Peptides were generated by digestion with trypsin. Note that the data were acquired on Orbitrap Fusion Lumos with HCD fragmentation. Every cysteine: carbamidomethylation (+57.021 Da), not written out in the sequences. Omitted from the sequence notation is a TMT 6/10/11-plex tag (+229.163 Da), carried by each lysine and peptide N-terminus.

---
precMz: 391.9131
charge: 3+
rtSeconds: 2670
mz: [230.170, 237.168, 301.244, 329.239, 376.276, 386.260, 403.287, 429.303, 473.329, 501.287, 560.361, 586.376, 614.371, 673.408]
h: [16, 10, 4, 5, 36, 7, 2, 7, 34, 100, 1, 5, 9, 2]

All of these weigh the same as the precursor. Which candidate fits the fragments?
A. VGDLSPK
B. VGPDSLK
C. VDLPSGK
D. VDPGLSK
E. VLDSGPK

Option A. Ion types: b and y; matched: 8 for A, 3 for B, 2 for C, 2 for D and 4 for E.

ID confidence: 0.99
Marked peaks:
230.170: tag ion
237.168: y2^2+
301.244: a1
329.239: b1
376.276: y1
386.260: b2
473.329: y2
501.287: b3
560.361: y3
586.376: a4
614.371: b4